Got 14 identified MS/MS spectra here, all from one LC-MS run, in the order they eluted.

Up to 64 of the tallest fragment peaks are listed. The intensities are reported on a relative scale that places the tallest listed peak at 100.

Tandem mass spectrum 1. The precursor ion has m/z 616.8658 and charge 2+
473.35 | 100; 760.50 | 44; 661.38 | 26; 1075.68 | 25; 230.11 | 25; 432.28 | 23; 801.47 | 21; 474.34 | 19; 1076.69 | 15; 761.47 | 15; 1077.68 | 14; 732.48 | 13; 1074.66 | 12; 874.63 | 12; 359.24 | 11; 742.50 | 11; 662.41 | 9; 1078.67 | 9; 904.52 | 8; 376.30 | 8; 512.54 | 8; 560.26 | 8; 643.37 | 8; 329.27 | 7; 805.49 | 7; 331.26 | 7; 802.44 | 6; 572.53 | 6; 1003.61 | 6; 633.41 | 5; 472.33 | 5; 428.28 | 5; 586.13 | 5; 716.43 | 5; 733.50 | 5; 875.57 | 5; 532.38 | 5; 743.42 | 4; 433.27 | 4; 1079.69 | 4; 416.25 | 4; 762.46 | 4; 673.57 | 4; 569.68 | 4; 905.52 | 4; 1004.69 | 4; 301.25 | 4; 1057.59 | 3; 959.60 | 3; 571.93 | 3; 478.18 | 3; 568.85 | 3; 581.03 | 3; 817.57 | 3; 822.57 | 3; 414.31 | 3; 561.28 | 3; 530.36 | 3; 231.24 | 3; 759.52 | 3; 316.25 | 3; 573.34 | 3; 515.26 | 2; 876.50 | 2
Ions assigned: 376.30: y1; 473.35: y2; 572.53: y3; 673.57: y4; 760.50: y5; 817.57: y6; 874.63: y7; 359.24: b1; 416.25: b2; 560.26: b4; 661.38: b5; 643.37: b5-18; 331.26: a1; 633.41: a5; 732.48: a6; 742.50: y5-18 or b6-18; 474.34: y2 iso1; 561.28: b4 iso1; 573.34: y3 iso1; 662.41: b5 iso1; 761.47: y5 iso1; 875.57: y7 iso1
Possible sequences: {"(tmt)-EGGSTVPK(tmt)": "99%"}
Precursor error: -0.6 ppm
Backbone bonds with an ion: 7 of 7

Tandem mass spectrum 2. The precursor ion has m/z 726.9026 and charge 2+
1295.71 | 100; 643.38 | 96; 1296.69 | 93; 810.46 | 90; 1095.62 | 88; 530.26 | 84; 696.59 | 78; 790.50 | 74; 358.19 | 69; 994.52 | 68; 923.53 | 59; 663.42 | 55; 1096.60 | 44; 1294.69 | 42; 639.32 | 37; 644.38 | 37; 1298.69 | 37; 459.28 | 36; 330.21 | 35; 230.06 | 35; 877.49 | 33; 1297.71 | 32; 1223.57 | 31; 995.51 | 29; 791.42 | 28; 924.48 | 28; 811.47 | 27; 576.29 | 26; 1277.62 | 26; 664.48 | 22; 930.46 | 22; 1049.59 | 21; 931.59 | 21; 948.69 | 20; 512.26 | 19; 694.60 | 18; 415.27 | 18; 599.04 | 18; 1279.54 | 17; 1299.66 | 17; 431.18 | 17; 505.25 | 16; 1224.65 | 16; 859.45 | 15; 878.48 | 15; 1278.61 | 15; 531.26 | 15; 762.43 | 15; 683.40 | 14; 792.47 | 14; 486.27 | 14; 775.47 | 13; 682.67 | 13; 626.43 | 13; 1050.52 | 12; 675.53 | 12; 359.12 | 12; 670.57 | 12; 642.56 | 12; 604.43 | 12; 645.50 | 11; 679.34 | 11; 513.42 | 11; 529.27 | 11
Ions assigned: 505.25: y4; 576.29: y5; 663.42: y6; 810.46: y7; 923.53: y8; 994.52: y9; 1095.62: y10; 358.19: b1; 459.28: b2; 530.26: b3; 643.38: b4; 790.50: b5; 877.49: b6; 1049.59: b8; 512.26: b3-18; 626.43: b4-17; 859.45: b6-18; 930.46: b7-18; 330.21: a1; 431.18: a2; 762.43: a5; 359.12: b1 iso1; 531.26: b3 iso1; 644.38: b4 iso1; 664.48: y6 iso1; 791.42: b5 iso1; 811.47: y7 iso1; 878.48: b6 iso1; 924.48: y8 iso1; 995.51: y9 iso1; 1050.52: b8 iso1; 1096.60: y10 iso1
Possible sequences: {"(tmt)-QTALFSATQTR": "99%"}
Precursor error: -2.0 ppm
Backbone bonds with an ion: 8 of 10

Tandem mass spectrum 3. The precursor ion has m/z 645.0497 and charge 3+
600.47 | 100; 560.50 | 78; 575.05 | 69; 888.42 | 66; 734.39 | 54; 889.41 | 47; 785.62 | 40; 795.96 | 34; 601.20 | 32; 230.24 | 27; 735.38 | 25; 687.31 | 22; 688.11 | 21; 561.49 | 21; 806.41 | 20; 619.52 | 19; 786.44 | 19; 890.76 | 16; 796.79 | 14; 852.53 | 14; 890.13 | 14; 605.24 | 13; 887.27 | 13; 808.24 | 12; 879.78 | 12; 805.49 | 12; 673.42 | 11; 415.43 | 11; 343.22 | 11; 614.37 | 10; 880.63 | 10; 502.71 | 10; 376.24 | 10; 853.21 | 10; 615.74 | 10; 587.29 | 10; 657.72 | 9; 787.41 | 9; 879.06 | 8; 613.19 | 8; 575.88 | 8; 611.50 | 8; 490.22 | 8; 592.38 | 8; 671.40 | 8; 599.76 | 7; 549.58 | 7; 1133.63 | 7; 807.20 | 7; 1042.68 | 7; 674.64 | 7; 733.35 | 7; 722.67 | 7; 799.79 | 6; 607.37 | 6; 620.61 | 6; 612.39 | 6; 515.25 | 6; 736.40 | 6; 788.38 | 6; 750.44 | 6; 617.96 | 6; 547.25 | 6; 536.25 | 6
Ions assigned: 560.50: y3; 785.62: y5; 600.47: y7^2; 722.67: y9^2; 795.96: y10^2; 619.52: b3; 734.39: b4; 575.05: b6^2; 561.49: y3 iso1; 620.61: b3 iso1; 735.38: b4 iso1; 786.44: y5 iso1
Possible sequences: {"(tmt)-LFEDGK(tmt)PQPSK(tmt)": "99%"}
Precursor error: -0.8 ppm
Backbone bonds with an ion: 6 of 10

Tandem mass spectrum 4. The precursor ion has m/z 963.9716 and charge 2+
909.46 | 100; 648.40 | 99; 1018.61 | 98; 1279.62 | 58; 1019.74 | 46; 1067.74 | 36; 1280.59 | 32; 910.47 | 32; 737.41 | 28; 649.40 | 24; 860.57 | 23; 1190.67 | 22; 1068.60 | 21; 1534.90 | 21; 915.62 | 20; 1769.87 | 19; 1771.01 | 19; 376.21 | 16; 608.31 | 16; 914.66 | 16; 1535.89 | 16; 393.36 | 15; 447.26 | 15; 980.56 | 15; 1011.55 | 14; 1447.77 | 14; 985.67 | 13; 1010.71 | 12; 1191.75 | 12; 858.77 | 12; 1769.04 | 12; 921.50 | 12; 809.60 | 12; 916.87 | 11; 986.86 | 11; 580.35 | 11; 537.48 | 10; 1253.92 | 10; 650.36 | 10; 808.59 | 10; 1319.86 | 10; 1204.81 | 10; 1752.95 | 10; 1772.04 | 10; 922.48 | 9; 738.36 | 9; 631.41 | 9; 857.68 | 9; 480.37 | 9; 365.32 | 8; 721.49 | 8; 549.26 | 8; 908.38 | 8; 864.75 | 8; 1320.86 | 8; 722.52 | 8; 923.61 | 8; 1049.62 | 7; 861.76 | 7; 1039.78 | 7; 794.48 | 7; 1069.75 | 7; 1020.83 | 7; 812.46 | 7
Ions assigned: 648.40: y5; 860.57: y7; 1018.61: y9; 1190.67: y11; 1447.77: y14; 1534.90: y15; 393.36: b1; 480.37: b2; 537.48: b3; 608.31: b4; 737.41: b5; 794.48: b6; 909.46: b7; 980.56: b8; 1067.74: b9; 1279.62: b11; 1752.95: b15; 631.41: y5-17; 1049.62: b9-18; 365.32: a1; 580.35: a4; 649.40: y5 iso1; 738.36: b5 iso1; 861.76: y7 iso1; 910.47: b7 iso1; 1019.74: y9 iso1; 1068.60: b9 iso1; 1191.75: y11 iso1; 1280.59: b11 iso1; 1535.89: y15 iso1
Possible sequences: {"(tmt)-YSGAEGDASPDFNVLR": "99%"}
Precursor error: -1.8 ppm
Backbone bonds with an ion: 11 of 15

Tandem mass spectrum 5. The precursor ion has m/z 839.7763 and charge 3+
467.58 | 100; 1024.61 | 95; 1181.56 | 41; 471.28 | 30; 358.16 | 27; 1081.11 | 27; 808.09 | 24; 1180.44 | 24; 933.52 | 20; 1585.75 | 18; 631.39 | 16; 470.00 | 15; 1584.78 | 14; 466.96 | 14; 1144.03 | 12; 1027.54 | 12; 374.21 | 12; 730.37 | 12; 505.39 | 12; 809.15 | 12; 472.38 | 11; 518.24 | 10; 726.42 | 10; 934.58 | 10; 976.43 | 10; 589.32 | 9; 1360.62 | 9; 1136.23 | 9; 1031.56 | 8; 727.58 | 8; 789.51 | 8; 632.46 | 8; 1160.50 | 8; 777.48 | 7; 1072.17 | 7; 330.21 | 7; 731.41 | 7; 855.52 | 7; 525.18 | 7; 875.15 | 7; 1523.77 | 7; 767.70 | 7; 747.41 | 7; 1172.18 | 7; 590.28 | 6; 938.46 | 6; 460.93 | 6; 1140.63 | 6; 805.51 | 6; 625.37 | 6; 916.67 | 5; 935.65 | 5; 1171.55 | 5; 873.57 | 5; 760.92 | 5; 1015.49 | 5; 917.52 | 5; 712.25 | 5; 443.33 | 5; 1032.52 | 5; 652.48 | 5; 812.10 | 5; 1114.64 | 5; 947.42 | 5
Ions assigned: 747.41: y6; 374.21: y6^2; 933.52: y8; 467.58: y8^2; 589.32: y10^2; 947.42: y17^2; 358.16: b1; 471.28: b2; 625.37: b4; 726.42: b5; 855.52: b6; 1027.54: b8; 1140.63: b9; 1584.78: b13; 1144.03: b19^2; 1172.18: b20^2; 518.24: y4-17; 631.39: y5-17; 730.37: y6-17; 1031.56: y9-17; 1360.62: y12-17; 330.21: a1; 443.33: a2; 472.38: b2 iso1; 632.46: y5-17 iso1; 731.41: y6-17 iso1; 934.58: y8 iso1; 1032.52: y9-17 iso1; 1585.75: b13 iso1
Possible sequences: {"(tmt)-QLPGTETAIAEEDGEVIFRGR": "99%"}
Precursor error: -0.1 ppm
Backbone bonds with an ion: 12 of 20

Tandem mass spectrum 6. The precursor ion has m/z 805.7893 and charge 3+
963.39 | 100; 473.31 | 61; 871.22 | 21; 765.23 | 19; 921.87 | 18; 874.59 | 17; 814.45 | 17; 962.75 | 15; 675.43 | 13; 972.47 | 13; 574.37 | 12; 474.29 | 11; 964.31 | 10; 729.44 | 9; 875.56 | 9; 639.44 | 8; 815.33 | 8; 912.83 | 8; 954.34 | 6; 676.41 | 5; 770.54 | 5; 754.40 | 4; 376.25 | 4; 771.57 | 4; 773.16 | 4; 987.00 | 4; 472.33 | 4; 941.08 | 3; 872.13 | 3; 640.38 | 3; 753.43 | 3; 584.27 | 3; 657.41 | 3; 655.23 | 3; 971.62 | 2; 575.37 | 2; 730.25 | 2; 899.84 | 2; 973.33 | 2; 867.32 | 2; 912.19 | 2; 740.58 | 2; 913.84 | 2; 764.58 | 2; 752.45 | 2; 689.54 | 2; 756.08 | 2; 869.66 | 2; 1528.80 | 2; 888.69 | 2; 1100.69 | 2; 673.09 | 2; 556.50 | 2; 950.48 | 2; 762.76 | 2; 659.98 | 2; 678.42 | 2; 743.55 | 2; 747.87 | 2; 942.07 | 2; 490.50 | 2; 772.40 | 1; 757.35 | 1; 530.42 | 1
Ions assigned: 376.25: y1; 473.31: y2; 574.37: y3; 675.43: y4; 963.39: y18^2; 678.42: b4; 874.59: b6; 971.62: b7; 729.44: b13^2; 1528.80: b14; 765.23: b14^2; 814.45: b15^2; 871.22: b16^2; 921.87: b17^2; 972.47: b18^2; 657.41: y4-18; 770.54: y5-18; 472.33: b2-18; 756.08: b14-18^2; 474.29: y2 iso1; 575.37: y3 iso1; 676.41: y4 iso1; 875.56: b6 iso1
Possible sequences: {"(tmt)-LFTSPVPEGEGGGAVLTTPK(tmt)": "99%"}
Precursor error: -0.1 ppm
Backbone bonds with an ion: 11 of 19

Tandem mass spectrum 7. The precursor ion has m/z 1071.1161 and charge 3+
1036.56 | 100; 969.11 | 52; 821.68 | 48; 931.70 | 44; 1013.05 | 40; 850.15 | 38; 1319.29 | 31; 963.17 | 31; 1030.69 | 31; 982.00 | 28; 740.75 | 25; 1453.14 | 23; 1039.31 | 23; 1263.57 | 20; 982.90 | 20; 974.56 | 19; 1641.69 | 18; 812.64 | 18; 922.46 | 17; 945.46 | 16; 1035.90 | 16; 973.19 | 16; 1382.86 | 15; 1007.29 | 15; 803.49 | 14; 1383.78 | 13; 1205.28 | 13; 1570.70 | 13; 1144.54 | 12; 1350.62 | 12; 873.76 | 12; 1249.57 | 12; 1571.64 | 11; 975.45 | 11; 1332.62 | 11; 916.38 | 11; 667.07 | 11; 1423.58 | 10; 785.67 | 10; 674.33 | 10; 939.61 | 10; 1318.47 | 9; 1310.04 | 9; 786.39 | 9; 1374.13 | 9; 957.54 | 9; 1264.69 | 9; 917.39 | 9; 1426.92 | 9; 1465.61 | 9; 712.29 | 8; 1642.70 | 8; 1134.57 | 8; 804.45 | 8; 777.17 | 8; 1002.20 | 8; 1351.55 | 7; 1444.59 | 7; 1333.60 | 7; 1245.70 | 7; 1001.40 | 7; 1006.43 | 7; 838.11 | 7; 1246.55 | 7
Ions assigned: 963.17: y9; 1249.57: y12; 1350.62: y13; 674.33: b4; 974.56: b7; 1134.57: b8; 1263.57: b9; 1423.58: b10; 850.15: b13^2; 931.70: b14^2; 982.00: b15^2; 1205.28: b19^2; 1318.47: b21^2; 1382.86: b22^2; 945.46: y9-18; 957.54: b7-17; 1245.70: b9-18; 922.46: b14-18^2; 1001.40: b16-18^2; 786.39: b5-17 or y8-17; 803.49: y8 or b5; 1570.70: b11 or y15; 1641.69: b12 or y16; 975.45: b7 iso1; 1264.69: b9 iso1; 1351.55: y13 iso1
Possible sequences: {"(tmt)-GLC(cam)NEGNC(cam)EC(cam)FAGYTGDNC(cam)NLQSALAS": "90%"}
Precursor error: -1.5 ppm
Backbone bonds with an ion: 12 of 26

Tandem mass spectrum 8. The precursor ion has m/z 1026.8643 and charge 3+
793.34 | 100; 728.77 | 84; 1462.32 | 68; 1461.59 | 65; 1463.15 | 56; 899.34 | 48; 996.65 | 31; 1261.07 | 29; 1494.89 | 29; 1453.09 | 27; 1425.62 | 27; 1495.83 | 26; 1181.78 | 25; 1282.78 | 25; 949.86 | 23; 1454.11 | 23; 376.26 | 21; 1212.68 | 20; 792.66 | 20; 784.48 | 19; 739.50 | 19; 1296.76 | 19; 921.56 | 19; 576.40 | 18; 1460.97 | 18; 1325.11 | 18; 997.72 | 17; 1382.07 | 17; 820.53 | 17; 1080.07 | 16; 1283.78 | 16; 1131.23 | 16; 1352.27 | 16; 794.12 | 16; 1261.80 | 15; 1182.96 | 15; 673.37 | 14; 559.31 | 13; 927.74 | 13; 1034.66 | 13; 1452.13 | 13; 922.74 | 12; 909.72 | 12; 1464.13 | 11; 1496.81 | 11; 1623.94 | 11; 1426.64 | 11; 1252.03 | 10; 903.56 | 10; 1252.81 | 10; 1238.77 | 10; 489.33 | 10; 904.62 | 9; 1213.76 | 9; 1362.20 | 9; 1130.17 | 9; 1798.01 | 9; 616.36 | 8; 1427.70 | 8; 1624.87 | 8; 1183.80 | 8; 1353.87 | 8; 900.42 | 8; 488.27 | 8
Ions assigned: 376.26: y1; 489.33: y2; 576.40: y3; 739.50: y4; 909.72: y6; 996.65: y7; 1212.68: y9; 728.77: y11^2; 793.34: y12^2; 899.34: y14^2; 949.86: y15^2; 1130.17: y18^2; 1261.07: y21^2; 1325.11: y23^2; 1382.07: y24^2; 488.27: b3; 559.31: b4; 616.36: b5; 673.37: b6; 820.53: b7; 921.56: b8; 1034.66: b9; 1181.78: b10; 1282.78: b11; 1494.89: b13; 1623.94: b14; 1352.27: b24^2; 903.56: b8-18; 922.74: b8 iso1; 997.72: y7 iso1; 1182.96: b10 iso1; 1213.76: y9 iso1; 1283.78: b11 iso1; 1495.83: b13 iso1; 1624.87: b14 iso1
Possible sequences: {"(tmt)-SNGAGGFTLFTPDESRSESGLYSLK(tmt)": "99%"}
Precursor error: -0.0 ppm
Backbone bonds with an ion: 20 of 24

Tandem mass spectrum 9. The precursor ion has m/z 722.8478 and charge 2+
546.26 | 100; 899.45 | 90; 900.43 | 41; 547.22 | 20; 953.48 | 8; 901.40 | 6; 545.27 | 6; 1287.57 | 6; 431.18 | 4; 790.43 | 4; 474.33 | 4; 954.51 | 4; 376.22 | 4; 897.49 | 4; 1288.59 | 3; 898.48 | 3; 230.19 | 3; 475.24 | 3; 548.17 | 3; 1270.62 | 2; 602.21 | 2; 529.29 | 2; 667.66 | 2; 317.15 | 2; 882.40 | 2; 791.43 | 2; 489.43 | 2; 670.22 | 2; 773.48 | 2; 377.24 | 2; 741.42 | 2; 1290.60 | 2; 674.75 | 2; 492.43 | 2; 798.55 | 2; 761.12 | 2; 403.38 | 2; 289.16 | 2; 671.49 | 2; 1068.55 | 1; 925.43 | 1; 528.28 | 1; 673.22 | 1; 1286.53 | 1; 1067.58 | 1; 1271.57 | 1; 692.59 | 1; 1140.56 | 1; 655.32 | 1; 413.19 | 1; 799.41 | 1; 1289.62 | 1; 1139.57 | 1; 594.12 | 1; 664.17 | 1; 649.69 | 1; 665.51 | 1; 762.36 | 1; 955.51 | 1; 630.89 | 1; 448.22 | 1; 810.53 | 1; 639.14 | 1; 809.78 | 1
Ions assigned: 899.45: y6; 317.15: b1; 431.18: b2; 546.26: b3; 790.43: b5; 953.48: b6; 1270.62: b8; 474.33: y3-18; 529.29: b3-17; 547.22: b3 iso1; 791.43: b5 iso1; 900.43: y6 iso1; 954.51: b6 iso1; 1271.57: b8 iso1
Possible sequences: {"(tmt)-SNDPFYWMR": "99%"}
Precursor error: +0.2 ppm
Backbone bonds with an ion: 6 of 8

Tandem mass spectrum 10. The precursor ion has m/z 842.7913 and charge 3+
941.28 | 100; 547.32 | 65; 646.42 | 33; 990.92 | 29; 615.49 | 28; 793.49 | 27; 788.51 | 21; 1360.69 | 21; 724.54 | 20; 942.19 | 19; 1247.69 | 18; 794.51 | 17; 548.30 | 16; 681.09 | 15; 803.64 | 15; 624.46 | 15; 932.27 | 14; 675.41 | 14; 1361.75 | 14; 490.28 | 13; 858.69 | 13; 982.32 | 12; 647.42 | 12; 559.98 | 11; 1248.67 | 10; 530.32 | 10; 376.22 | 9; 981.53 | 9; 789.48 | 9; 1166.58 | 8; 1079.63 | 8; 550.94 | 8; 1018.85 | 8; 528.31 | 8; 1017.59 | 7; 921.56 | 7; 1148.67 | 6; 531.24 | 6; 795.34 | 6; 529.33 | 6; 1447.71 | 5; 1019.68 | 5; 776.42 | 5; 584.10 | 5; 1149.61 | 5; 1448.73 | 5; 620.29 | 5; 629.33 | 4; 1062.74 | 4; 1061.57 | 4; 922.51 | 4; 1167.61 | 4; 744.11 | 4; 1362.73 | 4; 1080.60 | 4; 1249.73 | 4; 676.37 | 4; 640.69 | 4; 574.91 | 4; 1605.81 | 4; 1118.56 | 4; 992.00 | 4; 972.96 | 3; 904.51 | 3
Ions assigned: 376.22: y1; 490.28: y2; 547.32: y3; 646.42: y4; 793.49: y5; 921.56: y6; 1079.63: y8; 1166.58: y9; 528.31: b4; 675.41: b5; 788.51: b6; 1017.59: b9; 1118.56: b10; 559.98: b10^2; 1247.69: b11; 624.46: b11^2; 1360.69: b12; 681.09: b12^2; 1447.71: b13; 724.54: b13^2; 1605.81: b15; 803.64: b15^2; 941.28: b17^2; 530.32: y3-17; 629.33: y4-17; 776.42: y5-17; 904.51: y6-17; 1061.57: y8-18; 1148.67: y9-18; 550.94: b10-18^2; 615.49: b11-18^2; 858.69: b16-18^2; 932.27: b17-18^2; 981.53: b18-18^2; 990.92: b18^2 or y17-18^2; 548.30: y3 iso1; 676.37: b5 iso1; 789.48: b6 iso1; 794.51: y5 iso1; 922.51: y6 iso1; 1080.60: y8 iso1; 1167.61: y9 iso1; 1248.67: b11 iso1; 1361.75: b12 iso1; 1448.73: b13 iso1
Possible sequences: {"(tmt)-AGGLFLGGDTEISGTQFVGNK(tmt)": "99%"}
Precursor error: -0.4 ppm
Backbone bonds with an ion: 14 of 20

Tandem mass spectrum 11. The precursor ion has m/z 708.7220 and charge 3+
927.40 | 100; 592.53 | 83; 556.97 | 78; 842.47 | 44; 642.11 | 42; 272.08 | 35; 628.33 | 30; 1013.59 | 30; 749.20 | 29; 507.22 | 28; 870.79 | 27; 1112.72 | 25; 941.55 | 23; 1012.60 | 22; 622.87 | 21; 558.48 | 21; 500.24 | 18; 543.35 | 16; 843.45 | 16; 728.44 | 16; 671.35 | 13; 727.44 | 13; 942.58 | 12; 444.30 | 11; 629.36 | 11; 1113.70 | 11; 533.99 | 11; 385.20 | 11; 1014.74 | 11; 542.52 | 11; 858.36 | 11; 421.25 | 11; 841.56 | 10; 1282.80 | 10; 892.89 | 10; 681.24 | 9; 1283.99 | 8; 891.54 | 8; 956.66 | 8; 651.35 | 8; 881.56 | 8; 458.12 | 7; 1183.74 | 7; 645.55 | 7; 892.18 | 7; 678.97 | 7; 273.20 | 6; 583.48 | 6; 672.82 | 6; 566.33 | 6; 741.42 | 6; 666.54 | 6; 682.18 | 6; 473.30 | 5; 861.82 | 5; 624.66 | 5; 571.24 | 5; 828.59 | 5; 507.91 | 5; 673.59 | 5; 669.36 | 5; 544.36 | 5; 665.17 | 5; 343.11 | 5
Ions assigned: 272.08: y2; 385.20: y3; 500.24: y4; 628.33: y5; 727.44: y6; 842.47: y7; 941.55: y8; 1012.60: y9; 542.52: b3; 671.35: b4; 728.44: b5; 841.56: b6; 956.66: b7; 1013.59: b8; 1112.72: b9; 556.97: b9^2; 1183.74: b10; 592.53: b10^2; 1282.80: b11; 642.11: b11^2; 749.20: b13^2; 870.79: b15^2; 927.40: b16^2; 583.48: b10-18^2; 507.22: y9^2 or b8^2; 629.36: y5 iso1; 843.45: y7 iso1; 942.58: y8 iso1; 1014.74: b8 iso1; 1113.70: b9 iso1; 1283.99: b11 iso1
Possible sequences: {"(tmt)-AQLEGLDGVAVDVQDLPR": "99%"}
Precursor error: +0.8 ppm
Backbone bonds with an ion: 14 of 17

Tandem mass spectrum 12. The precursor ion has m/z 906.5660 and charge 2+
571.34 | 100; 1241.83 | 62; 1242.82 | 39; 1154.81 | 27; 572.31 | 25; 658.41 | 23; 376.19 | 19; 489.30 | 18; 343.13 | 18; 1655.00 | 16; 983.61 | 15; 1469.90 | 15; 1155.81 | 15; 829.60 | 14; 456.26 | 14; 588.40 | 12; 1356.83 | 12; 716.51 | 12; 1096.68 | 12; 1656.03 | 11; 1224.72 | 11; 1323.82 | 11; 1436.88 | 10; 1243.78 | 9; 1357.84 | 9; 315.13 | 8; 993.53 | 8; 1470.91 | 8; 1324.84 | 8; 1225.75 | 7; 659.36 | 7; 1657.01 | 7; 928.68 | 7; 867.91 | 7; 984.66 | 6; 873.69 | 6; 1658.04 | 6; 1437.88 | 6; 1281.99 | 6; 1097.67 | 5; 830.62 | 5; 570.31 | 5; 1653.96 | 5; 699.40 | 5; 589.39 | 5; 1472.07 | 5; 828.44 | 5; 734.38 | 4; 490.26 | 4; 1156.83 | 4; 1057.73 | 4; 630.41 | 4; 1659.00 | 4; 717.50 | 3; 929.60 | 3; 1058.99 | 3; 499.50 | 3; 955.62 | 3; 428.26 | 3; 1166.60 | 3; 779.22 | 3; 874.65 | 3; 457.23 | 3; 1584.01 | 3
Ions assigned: 376.19: y1; 489.30: y2; 588.40: y3; 716.51: y4; 829.60: y5; 928.68: y6; 1057.73: y7; 1154.81: y8; 1241.83: y9; 1356.83: y10; 1469.90: y11; 343.13: b1; 456.26: b2; 571.34: b3; 658.41: b4; 983.61: b7; 1096.68: b8; 1224.72: b9; 1323.82: b10; 1436.88: b11; 699.40: y4-17; 428.26: a2; 630.41: a4; 955.62: a7; 457.23: b2 iso1; 490.26: y2 iso1; 572.31: b3 iso1; 589.39: y3 iso1; 659.36: b4 iso1; 717.50: y4 iso1; 830.62: y5 iso1; 929.60: y6 iso1; 984.66: b7 iso1; 1097.67: b8 iso1; 1155.81: y8 iso1; 1225.75: b9 iso1; 1242.82: y9 iso1; 1324.84: b10 iso1; 1357.84: y10 iso1; 1437.88: b11 iso1; 1470.91: y11 iso1
Possible sequences: {"(tmt)-IIDSPEVLQVIK(tmt)": "99%"}
Precursor error: +0.0 ppm
Backbone bonds with an ion: 11 of 11

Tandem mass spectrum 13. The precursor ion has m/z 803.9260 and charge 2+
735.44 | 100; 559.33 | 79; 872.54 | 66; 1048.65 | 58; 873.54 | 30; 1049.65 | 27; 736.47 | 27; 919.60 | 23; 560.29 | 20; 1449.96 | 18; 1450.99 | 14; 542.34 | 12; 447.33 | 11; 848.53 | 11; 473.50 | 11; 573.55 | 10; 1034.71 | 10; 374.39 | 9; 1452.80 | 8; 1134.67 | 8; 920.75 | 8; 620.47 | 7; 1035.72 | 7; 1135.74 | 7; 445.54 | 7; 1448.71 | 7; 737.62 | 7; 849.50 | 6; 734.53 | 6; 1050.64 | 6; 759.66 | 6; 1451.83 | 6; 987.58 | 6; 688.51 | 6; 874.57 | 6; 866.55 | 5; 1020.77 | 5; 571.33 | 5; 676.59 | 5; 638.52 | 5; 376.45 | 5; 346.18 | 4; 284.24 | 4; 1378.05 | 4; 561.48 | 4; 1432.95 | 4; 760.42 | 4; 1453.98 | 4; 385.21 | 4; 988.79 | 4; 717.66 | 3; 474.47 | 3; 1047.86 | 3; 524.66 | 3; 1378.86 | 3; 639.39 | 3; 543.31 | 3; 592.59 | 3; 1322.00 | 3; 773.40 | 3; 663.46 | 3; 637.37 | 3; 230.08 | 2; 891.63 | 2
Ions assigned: 559.33: y4; 688.51: y5; 872.54: y7; 987.58: y8; 1134.67: y9; 374.39: b2; 473.50: b3; 620.47: b4; 735.44: b5; 848.53: b6; 919.60: b7; 1048.65: b8; 1432.95: b11; 542.34: y4-17; 592.59: a4; 891.63: a7; 474.47: b3 iso1; 543.31: y4-17 iso1; 560.29: y4 iso1; 736.47: b5 iso1; 849.50: b6 iso1; 873.54: y7 iso1; 920.75: b7 iso1; 1049.65: b8 iso1; 1135.74: y9 iso1
Possible sequences: {"(tmt)-GSVFDLAEPWTR": "99%"}
Precursor error: +1.3 ppm
Backbone bonds with an ion: 8 of 11

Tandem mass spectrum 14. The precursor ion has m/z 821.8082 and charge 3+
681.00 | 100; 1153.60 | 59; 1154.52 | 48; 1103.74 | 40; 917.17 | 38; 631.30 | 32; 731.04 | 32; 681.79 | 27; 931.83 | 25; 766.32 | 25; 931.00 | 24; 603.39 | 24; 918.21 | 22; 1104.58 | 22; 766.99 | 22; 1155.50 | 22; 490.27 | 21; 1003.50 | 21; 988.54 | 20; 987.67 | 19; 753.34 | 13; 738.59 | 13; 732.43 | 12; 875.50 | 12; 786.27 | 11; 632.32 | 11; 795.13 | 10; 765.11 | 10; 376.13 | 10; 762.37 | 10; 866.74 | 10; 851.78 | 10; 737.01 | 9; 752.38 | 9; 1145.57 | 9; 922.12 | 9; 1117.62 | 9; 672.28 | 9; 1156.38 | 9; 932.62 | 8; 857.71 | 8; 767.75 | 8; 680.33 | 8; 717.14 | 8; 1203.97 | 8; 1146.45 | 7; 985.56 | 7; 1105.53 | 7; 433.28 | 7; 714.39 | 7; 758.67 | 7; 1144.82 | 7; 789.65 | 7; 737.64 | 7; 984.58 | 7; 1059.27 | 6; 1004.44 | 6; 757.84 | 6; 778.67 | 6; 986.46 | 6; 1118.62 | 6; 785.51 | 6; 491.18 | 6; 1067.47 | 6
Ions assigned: 376.13: y1; 433.28: y2; 490.27: y3; 603.39: y4; 732.43: y5; 681.00: y9^2; 738.59: y10^2; 795.13: y11^2; 851.78: y12^2; 917.17: y13^2; 631.30: b4; 762.37: b5; 875.50: b6; 988.54: b7; 1103.74: b8; 731.04: b9^2; 766.32: b10^2; 866.74: b12^2; 931.00: b13^2; 987.67: b14^2; 714.39: y5-18; 985.56: y8-18; 857.71: b12-18^2; 922.12: b13-18^2; 1003.50: y8 or y15^2; 491.18: y3 iso1; 632.32: b4 iso1; 1104.58: b8 iso1
Possible sequences: {"(tmt)-TQGDMILDK(tmt)ALSEIGGK(tmt)": "99%"}
Precursor error: +0.2 ppm
Backbone bonds with an ion: 12 of 16

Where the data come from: Derived from Pelagomonas calceolata. Conditions of this sample: strain: CCMP1756; material: cells; medium: Aquil synthetic seawater; mixed conditions: iron replete, deplete and resupply at high and low light, day and night, plus pooled reference; fraction: 4. Cleaved with trypsin. Mass spectrometer LTQ Orbitrap Velos, fragmentation CID. Fragment tolerance: 0.5 m/z.